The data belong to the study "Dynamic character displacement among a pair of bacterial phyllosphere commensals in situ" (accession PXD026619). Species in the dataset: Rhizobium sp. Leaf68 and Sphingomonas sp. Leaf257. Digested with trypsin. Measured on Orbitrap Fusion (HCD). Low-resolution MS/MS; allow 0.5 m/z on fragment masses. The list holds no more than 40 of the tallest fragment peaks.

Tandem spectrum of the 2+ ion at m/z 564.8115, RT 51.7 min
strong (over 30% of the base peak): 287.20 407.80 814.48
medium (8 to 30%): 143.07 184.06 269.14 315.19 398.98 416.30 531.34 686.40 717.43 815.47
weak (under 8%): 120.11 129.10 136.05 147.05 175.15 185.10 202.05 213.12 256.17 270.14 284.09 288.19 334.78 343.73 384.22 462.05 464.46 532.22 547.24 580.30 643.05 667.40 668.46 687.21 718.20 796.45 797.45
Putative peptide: GSGIPWDLRK (near certain)
Elemental formula: C51H81N15O14
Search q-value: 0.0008
Fragment matches: 129.10: y1-H2O+; 147.05: y1+; 184.06: b3-H2O+; 202.05: b3+; 287.20: a4+; 315.19: b4+; 384.22: a5+; 398.98: y6-H2O++; 407.80: y6++; 416.30: y3+; 464.46: y7++; 531.34: y4+; 532.22: y4+ isotope; 580.30: b6-H2O+; 717.43: y5+; 796.45: y6-H2O+; 797.45: y6-NH3+; 814.48: y6+; 815.47: y6+ isotope